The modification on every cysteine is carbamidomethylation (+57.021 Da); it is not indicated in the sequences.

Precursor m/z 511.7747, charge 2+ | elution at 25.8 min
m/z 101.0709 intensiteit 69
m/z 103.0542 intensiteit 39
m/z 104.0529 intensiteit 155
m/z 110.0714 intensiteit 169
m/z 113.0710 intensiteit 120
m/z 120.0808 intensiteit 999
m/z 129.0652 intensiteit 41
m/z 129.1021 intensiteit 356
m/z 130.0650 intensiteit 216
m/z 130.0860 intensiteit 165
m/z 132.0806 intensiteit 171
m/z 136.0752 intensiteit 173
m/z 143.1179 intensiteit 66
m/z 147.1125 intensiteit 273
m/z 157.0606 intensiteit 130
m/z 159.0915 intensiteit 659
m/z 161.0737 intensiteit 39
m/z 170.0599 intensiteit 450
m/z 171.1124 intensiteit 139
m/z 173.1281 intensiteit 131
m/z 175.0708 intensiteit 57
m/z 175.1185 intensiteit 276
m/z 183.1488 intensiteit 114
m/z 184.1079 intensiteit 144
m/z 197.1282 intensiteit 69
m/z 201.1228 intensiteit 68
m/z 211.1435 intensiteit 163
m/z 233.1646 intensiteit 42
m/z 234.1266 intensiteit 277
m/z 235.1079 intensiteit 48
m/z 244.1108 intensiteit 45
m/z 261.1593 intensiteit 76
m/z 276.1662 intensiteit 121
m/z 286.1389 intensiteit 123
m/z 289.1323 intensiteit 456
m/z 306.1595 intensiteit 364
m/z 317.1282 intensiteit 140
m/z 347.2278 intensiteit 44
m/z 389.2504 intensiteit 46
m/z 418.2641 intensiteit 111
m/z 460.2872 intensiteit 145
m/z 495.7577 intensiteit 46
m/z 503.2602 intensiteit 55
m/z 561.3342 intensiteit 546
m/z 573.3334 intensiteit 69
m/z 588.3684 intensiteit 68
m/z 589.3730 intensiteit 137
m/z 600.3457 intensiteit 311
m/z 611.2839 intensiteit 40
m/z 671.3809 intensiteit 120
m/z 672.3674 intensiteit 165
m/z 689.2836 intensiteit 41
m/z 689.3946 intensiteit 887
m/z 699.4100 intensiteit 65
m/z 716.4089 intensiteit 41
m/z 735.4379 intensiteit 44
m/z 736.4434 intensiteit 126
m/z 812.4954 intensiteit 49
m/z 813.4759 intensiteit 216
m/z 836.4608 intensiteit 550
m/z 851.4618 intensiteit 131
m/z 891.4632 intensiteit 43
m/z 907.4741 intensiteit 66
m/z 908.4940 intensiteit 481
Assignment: WFQTALTR (high)
Mods: none | Chemical formula: C48H71N13O12 | Matched intensity: 42% | Bond coverage: 7 of 7 | Residues the ladder does not order: none
Peak assignments:
immonium F: 120.0808
y6: 689.3946
immonium W: 159.0915
y7: 836.4608
y5: 561.3342
a2: 306.1595
y1: 175.1185
y6-NH3: 672.3674
y4: 460.2872
y2: 276.1662
y6-H2O: 671.3809
immonium Q: 101.0709
prec-NH3++: 503.2602
y3: 389.2504

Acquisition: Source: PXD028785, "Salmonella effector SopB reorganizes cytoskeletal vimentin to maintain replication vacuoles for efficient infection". The biological material was derived from Homo sapiens. Sample conditions: material: cell lysate; extract: anti-vimentin immunoprecipitation. Proteolysis: trypsin. The measurements used Q Exactive HF as the mass spectrometer and HCD for fragmentation.